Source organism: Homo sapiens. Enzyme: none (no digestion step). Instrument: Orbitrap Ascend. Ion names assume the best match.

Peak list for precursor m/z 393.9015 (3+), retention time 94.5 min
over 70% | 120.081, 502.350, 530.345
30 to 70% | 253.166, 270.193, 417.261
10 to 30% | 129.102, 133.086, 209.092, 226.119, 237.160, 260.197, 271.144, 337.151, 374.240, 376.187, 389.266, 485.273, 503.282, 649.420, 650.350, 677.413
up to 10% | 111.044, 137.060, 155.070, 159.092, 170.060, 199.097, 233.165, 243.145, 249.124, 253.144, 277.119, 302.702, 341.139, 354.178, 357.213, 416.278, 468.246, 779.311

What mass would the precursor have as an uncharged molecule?
1178.683 Da, obtained as 3 × (m/z − 1.00728).

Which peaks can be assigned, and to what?
- y2 +KL, 260.197
- y3 +N, 374.240
- y4 +E, 503.282
- y5 +F, 650.350
- b2 +LR, 270.193
- b3 +F, 417.261
- b4 +L, 530.345
- b5 +F, 677.413
- y3-NH3, 357.213
- y4-H2O, 485.273
- b2-NH3, 253.166
- a3, 389.266
- a4, 502.350
- a5, 649.420
- int NK, 243.145
- int FE-CO, 249.124
- int FE, 277.119
- immonium F, 120.081

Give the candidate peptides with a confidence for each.
#1 LRFLFENKL (near certain, 99%)

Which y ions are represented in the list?
y2, y3, y4 and y5.

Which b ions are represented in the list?
b2, b3, b4 and b5.

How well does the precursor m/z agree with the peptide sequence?
Theoretical m/z = 393.9010, thus error = +1.3 ppm.

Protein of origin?
Cell division cycle protein 16 homolog (CDC16, Q13042), residues 201 to 209.